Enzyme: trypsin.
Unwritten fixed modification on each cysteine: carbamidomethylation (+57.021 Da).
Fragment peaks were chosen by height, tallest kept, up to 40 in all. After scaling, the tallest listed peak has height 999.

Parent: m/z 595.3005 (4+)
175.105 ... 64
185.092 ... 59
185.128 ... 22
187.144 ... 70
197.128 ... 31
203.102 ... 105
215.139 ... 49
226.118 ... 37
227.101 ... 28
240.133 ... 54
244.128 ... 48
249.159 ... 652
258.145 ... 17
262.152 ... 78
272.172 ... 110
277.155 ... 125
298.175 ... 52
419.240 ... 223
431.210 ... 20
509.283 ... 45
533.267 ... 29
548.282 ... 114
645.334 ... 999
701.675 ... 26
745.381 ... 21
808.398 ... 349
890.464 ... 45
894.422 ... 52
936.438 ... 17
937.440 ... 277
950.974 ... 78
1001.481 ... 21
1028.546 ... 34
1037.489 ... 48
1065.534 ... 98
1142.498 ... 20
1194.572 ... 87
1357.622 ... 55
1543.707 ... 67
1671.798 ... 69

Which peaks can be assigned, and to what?
645.334 is y5, 249.159 is a2, 808.398 is y6, 937.440 is y7, 419.240 is y3, 277.155 is b2, 548.282 is y4, 272.172 is y2, 203.102 is int. TT, 1065.534 is y8, 1194.572 is y9, 187.144 is int. LT-CO, 1543.707 is y11, 175.105 is int. TT-CO, 185.092 is int. TT-H2O, 240.133 is int. EK-H2O, 215.139 is int. LT, 244.128 is int. DK, 197.128 is int. LT-H2O, 533.267 is y8 2+, 227.101 is int. PE, 431.210 is int. TTLD, 258.145 is int. EK

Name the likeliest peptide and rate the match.
#1 YLTTLDKWYEKEYPEFPR, 0.99